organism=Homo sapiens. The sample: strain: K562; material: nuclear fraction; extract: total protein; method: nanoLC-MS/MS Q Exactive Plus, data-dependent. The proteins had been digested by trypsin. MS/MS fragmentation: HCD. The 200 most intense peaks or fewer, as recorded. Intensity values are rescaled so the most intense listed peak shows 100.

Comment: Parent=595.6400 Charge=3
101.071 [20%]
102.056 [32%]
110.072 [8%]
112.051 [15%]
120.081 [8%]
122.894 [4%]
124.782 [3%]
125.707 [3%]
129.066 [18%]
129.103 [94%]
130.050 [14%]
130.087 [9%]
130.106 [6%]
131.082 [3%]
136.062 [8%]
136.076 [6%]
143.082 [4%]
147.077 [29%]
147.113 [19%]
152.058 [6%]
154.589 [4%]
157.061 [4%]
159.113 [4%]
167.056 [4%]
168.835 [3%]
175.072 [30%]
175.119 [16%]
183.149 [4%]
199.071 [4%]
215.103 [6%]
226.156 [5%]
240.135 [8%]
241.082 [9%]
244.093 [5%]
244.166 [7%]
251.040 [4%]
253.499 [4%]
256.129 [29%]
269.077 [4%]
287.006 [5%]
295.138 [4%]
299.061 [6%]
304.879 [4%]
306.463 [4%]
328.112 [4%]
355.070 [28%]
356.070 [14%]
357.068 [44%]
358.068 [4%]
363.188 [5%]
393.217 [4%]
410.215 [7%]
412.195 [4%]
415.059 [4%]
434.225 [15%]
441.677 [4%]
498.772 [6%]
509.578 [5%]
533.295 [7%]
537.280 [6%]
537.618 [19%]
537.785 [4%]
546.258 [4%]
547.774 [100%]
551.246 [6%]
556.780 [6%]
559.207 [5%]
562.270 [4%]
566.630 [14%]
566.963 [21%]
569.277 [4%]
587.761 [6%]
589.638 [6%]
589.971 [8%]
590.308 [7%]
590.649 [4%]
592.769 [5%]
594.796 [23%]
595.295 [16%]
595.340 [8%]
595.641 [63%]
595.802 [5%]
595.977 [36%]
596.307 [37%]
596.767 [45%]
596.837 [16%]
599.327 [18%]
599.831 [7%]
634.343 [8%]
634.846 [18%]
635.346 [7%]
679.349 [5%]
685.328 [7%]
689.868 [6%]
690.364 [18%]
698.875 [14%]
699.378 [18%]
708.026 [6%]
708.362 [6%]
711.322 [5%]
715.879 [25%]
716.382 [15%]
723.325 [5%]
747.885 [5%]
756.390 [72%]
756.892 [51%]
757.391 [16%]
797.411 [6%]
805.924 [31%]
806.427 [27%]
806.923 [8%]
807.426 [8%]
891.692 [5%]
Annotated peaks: 147.113 y_1+ +K, 363.188 y_3+ +SE, 434.225 y_4+ +A, 533.295 y_5+ +V, 634.343 y_6+ +T, 599.327 y_11++, 634.846 y_12++ +A, 698.875 y_13++ +Q, 756.390 y_14++ +D, 805.924 y_15++ +V, 537.618 y_15+++, 566.630 y_16+++ +S, 175.072 b_2+ +SS, 129.103 y_1-H2O+, 130.087 y_1-NH3+, 689.868 y_13-H2O++, 690.364 y_13-NH3++, 797.411 y_15-NH3++, 157.061 b_2-H2O+, 256.129 b_3-H2O+, 147.077 a_2+, 589.638 prec-H2O+++, 595.641 prec+++, 101.071 immonium Q, 102.056 immonium E, 136.076 immonium Y, 130.106 y_1-H2O+ isotope, 566.963 y_16+++ isotope, 589.971 prec-H2O+++ isotope, 590.308 prec-H2O+++ 2nd isotope, 595.977 prec+++ isotope, 596.307 prec+++ 2nd isotope, 599.831 y_11++ isotope, 635.346 y_12++ isotope, 699.378 y_13++ isotope, 756.892 y_14++ isotope, 757.391 y_14++ 2nd isotope, 806.427 y_15++ isotope, 806.923 y_15++ 2nd isotope, 807.426 y_15++ 3rd isotope
Candidates:
* SSVDQAGKYSKTVASEK | 99%
Theoretical neutral mass: 1783.8952 Da; Measured neutral mass: 1783.898 Da; Order taken from the database: G7-K11, S15-E16